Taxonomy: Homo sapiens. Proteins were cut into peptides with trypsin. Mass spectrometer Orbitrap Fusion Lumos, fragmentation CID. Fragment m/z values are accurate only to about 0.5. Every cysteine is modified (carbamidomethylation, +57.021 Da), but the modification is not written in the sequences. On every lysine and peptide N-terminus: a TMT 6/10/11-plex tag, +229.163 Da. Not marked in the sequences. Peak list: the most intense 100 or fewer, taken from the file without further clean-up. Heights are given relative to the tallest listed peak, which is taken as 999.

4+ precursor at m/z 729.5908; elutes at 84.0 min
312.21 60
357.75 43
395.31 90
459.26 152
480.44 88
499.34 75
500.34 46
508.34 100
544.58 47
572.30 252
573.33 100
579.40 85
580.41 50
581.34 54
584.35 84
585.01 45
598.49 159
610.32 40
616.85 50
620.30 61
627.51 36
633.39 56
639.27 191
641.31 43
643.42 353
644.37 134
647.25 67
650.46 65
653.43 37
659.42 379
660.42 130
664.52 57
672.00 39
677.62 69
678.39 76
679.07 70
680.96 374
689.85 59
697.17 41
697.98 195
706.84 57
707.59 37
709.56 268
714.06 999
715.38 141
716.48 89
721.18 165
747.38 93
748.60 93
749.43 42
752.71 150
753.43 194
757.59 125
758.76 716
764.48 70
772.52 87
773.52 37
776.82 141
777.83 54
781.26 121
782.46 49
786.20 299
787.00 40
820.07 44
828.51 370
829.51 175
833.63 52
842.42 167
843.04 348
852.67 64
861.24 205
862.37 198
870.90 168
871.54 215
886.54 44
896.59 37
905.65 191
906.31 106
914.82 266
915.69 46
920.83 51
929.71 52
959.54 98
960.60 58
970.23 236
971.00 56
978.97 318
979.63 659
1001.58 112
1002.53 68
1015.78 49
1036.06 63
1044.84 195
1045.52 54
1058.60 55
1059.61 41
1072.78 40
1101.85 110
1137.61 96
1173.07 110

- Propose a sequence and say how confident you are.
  {"GGSLDINDGHCGTGLGSEMNAALM[Oxidation]HR": "99%"}

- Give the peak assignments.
  312.21 y2 | 459.26 y3 | 572.30 y4 | 643.42 y5 | 357.75 y6(2+) | 828.51 y7 | 959.54 y8 | 480.44 y8(2+) | 616.85 y11(2+) | 781.26 y15(2+) | 861.24 y16(2+) | 639.27 y18(3+) | 659.42 b5 | 772.52 b6 | 886.54 b7 | 1001.58 b8 | 1058.60 b9 | 598.49 b10(2+) | 678.39 b11(2+) | 757.59 b13(2+) | 786.20 b14(2+) | 842.42 b15(2+) | 870.90 b16(2+) | 978.97 b18(2+) | 1044.84 b19(2+) | 1101.85 b20(2+) | 905.65 b17-H2O(2+) | 970.23 b18-H2O(2+) | 914.82 b17(2+) or b25(3+) | 573.33 y4 iso1 | 644.37 y5 iso1 | 660.42 b5 iso1 | 773.52 b6 iso1 | 829.51 y7 iso1 | 960.60 y8 iso1 | 1002.53 b8 iso1 | 1059.61 b9 iso1